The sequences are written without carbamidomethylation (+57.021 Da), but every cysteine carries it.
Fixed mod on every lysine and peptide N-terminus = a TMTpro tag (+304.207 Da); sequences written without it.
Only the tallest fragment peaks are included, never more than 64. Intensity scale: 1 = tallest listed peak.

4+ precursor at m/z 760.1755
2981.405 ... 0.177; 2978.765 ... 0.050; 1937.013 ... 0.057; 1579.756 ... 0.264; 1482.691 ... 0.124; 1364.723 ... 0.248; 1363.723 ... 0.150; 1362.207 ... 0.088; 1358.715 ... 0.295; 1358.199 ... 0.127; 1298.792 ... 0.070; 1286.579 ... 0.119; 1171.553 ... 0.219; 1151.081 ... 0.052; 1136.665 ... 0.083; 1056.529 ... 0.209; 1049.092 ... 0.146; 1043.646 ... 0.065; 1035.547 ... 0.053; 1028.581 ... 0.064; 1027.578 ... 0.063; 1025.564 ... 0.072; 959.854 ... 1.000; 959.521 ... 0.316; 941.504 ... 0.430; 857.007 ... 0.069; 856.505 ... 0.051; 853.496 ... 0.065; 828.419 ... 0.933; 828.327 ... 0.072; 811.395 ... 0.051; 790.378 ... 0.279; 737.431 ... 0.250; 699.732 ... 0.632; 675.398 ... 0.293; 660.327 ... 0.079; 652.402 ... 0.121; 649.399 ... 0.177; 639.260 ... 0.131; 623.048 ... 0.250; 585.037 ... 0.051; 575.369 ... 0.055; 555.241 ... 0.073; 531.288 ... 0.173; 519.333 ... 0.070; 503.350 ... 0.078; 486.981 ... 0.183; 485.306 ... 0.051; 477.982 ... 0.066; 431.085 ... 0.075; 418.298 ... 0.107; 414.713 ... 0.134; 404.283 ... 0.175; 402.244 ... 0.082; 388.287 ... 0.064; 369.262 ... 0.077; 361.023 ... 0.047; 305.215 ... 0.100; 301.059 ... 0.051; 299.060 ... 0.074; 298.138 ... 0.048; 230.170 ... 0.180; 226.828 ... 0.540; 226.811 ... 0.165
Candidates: {"KTMGKPPVDDDIPAEEQVR": "99%"}
Modified residues: only the fixed ones
Formula: C114[13C]21H224N28[15N]6O41S
Calculated mass: 3036.6736 Da
Precursor error: -0.2 ppm
Order not fixed by the main ion series: T2-M3, G4-K5, P7-V8, P13-A14, Q17-R19
Identified fragments:
internal-PAE	298.138
cleaved tag	305.215
b1++	369.262
y3	402.244
y7++	414.713
b3++	485.306
b5+++	486.981
b6+++	519.333
y4	531.288
internal-PAEEQ	555.241
b9+++	623.048
internal-PPVDDD	639.260
y5	660.327
b11+++	699.732
b12+++	737.431
y14++	790.378
y7-NH3	811.395
y7	828.419
y8	941.504
b11++	1049.092
y9	1056.529
y18++	1151.081
y10	1171.553
y11	1286.579
y13	1482.691
y14	1579.756

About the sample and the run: Digestion was done with trypsin. MS used: Orbitrap Fusion Lumos.